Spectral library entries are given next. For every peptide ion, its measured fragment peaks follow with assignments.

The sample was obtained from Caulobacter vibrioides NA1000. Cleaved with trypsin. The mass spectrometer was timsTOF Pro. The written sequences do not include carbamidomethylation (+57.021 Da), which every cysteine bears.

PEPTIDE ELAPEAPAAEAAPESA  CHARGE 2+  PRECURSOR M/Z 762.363
227.102 92 int PE
243.131 78 b2
298.137 134 int APE
314.133 134 int PES
314.173 69 b3
341.184 53
385.173 152 y4-H2O
403.183 999 y4
440.214 69 int PAAEA
466.224 35
474.216 225 y5
498.212 42
511.249 249 int PAAEAA
537.270 53 int PEAPAA
540.264 75 b5
545.259 80 y6
582.283 38
583.311 45 a6
593.293 119 b6-H2O
611.302 312 b6
666.307 47
674.299 116 y7
737.346 238
753.350 36 prec-H2O^2
753.381 62
780.384 52
808.383 220
824.378 46
824.414 76
850.427 90 b9
879.404 72
895.436 51
913.415 254 y10
979.480 56 b10
1050.505 239 b11
1121.545 427 b12
1122.516 54
1210.557 79 y13
1428.655 51
1521.742 101
ID confidence: 99%

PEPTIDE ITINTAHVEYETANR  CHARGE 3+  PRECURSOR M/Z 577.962
310.214 68 b3-H2O
377.449 27
461.242 71 y4
494.952 28
498.867 32
498.991 35
502.165 28
505.916 31
507.252 25
537.273 34
539.273 39
540.594 64
559.771 74 y9^2
560.271 75 y9^2 isotope
571.953 52 prec-H2O^3
572.621 33
574.981 33
590.290 137 y5
636.333 31
638.318 56
645.806 118 y11^2
646.308 292
670.043 28
677.297 33
693.828 30 y12-H2O^2
704.831 28
737.389 77
753.348 84 y6
809.856 27
882.394 140 y7
931.407 28
981.465 175 y8
1118.535 48
1189.561 76 y10
1404.648 680 y12
1499.698 44
1517.733 980 y13
1600.774 233 y14-H2O
1618.783 999 y14
1628.771 100
ID confidence: 99%